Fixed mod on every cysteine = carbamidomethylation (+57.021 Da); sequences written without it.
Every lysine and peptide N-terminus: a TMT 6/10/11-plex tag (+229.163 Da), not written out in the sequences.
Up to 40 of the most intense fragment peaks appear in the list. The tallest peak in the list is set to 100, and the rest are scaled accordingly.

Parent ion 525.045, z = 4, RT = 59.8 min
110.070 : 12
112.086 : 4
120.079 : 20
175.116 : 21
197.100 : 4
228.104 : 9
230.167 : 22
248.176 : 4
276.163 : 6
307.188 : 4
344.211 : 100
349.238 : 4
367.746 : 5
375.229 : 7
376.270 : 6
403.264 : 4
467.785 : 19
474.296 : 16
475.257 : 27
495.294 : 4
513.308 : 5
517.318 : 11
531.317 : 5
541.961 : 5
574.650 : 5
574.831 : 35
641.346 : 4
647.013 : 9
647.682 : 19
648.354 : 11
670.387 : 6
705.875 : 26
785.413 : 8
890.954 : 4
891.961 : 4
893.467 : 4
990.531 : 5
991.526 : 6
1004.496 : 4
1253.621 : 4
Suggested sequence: FKAEVDFDGRVVTR
Probability correct: 99%
Next best: none close
Calculated monoisotopic mass: 2096.1784 Da | Matched intensity: 74% | Bond coverage: 10 of 13 | From protein: Proton-coupled zinc antiporter SLC30A9, mitochondrial (Slc30a9, Q5IRJ6) | Position in protein: 489-502 | Order taken from the database: F1-K2, F7-D8, G9-R10
Assigned peaks:
y(1): 175.116
y(2): 276.163
y(3): 375.229
y(4): 474.296
y(6) 2+: 344.211
y(8) 2+: 475.257
b(2) 2+: 367.746
b(3) 2+: 403.264
b(4) 2+: 467.785
b(5) 2+: 517.318
b(6) 2+: 574.831
b(8) 2+: 705.875
b(10) 3+: 541.961
y(5)-NH3 2+: 307.188
y(6)-NH3: 670.387
y(7)-NH3: 785.413
a(1): 349.238
imm. R-NH3: 112.086
imm. F: 120.079
cleaved tag: 230.167

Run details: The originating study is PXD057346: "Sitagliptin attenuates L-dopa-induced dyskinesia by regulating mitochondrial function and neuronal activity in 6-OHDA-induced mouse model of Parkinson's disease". Sample origin: Mus musculus. Experimental condition: run type: fraction series; material: striatum; mixed conditions: vehicle + L-dopa and sitagliptin + L-dopa; fraction: fraction 09. Digested with trypsin. Spectra from Orbitrap Exploris 240, fragmentation method HCD.